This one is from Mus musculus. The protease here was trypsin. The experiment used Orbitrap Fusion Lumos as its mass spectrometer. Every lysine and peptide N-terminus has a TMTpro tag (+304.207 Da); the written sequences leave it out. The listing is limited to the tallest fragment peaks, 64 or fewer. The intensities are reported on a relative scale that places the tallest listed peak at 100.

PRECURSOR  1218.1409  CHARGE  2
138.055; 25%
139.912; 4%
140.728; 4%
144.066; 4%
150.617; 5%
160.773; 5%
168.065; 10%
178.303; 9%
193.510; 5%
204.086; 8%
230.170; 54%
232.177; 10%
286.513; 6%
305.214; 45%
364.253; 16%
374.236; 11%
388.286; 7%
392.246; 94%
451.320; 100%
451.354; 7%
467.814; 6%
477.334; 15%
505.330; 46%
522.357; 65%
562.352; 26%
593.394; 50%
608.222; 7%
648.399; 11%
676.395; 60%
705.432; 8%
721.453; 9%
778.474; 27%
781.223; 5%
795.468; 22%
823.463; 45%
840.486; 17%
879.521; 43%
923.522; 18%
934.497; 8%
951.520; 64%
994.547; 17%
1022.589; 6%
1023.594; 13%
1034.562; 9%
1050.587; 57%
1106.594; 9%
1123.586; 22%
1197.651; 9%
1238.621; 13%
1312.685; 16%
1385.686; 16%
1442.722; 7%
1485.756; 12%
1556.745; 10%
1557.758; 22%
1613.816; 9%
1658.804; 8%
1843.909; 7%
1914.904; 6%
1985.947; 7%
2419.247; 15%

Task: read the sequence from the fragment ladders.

The precursor, m/z 1218.1409 with charge state 2+, has neutral mass 2434.267 Da.

The y ladder begins at 19.018 (water plus a proton) and is read from the C-terminus:
y1 451.320: +432.302 = K(+304.21)
y2 522.357: +71.037 = A
y3 593.394: +71.037 = A
y4 721.453: +128.059 = Q
y5 778.474: +57.021 = G
y6 879.521: +101.047 = T
y7 994.547: +115.026 = D
y8 1123.586: +129.039 = E
y9 1238.621: +115.035 = D
y10 1385.686: +147.065 = F
Delta (MH+ - last y): 1049.59 = an unread stretch

Reading from the N-terminal end, the b series starts at a proton (1.007):
b1 392.246: +391.239 = S with the terminal +304.21
b2 505.330: +113.084 = L/I
b3 562.352: +57.022 = G
b4 676.395: +114.043 = N
b5 823.463: +147.068 = F
b6 951.520: +128.057 = Q
b7 1050.587: +99.067 = V
b8 1197.651: +147.064 = F
b9 1312.685: +115.034 = D
b11 1556.745: +244.060 = a gap, perhaps D + E

Answer: the peptide is SIGNFQVFDEDTGQAAK, with calculated mass 2434.263 Da. The masses do not tell L from I, so that choice is not read from the ladders.

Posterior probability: 0.99
Ions assigned:
  451.320 y1
  522.357 y2
  593.394 y3
  721.453 y4
  778.474 y5
  879.521 y6
  994.547 y7
  1123.586 y8
  1238.621 y9
  1385.686 y10
  392.246 b1
  505.330 b2
  562.352 b3
  676.395 b4
  823.463 b5
  951.520 b6
  1050.587 b7
  1197.651 b8
  1312.685 b9
  1556.745 b11
  934.497 b6-NH3
  364.253 a1
  477.334 a2
  648.399 a4
  795.468 a5
  923.522 a6
  1022.589 a7
  305.214 intact tag